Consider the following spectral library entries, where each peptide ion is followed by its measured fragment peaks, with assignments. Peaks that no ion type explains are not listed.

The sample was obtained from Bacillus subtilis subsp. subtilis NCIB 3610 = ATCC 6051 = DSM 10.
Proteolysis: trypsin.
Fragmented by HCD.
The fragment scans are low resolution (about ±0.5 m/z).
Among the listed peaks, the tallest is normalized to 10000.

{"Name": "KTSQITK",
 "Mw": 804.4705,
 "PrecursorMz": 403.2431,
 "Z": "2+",
 "mz_values": [213.2, 230.1, 248.1, 299.1, 317.1, 343.1, 361.2, 428.2, 445.1, 541.2, 558.2, 576.2, 577.2, 659.3, 677.2, 678.2],
 "intensity_values": [1052, 1074, 3441, 1008, 1443, 549, 1305, 1474, 588, 900, 976, 4228, 809, 1807, 10000, 2388],
 "label": ["b2-NH3", "b2", "y2", "b3-H2O", "b3", "y3-H2O", "y3", "b4-NH3", "b4", "b5-NH3", "b5", "y5", "y5 isotope", "b6", "y6", "y6 isotope"]}
ID confidence: 99%